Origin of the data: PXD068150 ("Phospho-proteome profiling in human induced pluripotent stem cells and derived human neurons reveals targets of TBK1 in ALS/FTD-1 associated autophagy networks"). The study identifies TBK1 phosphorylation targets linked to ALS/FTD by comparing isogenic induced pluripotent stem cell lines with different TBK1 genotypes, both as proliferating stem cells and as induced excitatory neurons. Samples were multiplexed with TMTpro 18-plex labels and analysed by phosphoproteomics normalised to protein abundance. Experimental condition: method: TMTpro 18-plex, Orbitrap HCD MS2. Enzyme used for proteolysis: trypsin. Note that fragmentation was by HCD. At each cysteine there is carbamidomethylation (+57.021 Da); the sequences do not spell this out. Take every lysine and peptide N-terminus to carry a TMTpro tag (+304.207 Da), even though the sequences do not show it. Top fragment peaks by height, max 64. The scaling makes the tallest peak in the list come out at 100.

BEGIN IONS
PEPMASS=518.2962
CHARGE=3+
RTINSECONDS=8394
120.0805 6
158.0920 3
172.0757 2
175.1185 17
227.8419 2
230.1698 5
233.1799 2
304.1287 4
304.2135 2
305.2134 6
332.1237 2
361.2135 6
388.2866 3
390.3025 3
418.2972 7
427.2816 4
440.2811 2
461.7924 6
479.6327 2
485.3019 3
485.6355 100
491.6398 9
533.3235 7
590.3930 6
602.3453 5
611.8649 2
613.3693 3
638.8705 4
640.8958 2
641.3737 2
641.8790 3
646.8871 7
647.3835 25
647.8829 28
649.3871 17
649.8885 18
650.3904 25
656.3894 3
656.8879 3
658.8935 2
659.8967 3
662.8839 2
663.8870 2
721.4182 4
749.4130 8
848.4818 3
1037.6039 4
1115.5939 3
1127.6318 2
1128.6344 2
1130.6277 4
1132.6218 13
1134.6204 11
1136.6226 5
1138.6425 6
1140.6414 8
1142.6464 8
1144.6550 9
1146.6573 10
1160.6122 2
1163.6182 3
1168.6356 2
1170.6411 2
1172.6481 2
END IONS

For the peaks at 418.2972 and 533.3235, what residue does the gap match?
The two peaks differ by 115.0263; this matches aspartate (D), residue mass 115.0269.

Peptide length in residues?
7 residues long.

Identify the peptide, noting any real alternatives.
IDS[+79.9663]FVKR (very strong, 99%)

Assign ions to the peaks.
imm. F: 120.08
y1-NH3: 158.09
y1: 175.12
y2^2: 304.21
whole tag: 305.21
a1: 390.30
b1: 418.30
y4^2: 427.28
y5-H3PO4^2: 461.79
prec-H3PO4^3: 485.64
b2: 533.32
y2-NH3: 590.39
b3-H3PO4: 602.35
b6-H3PO4^2: 640.90
b4-H3PO4: 749.41
b5-H3PO4: 848.48
y6-H3PO4: 1037.60

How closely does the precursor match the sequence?
With a calculated m/z of 518.2963, the error comes to -0.2 ppm.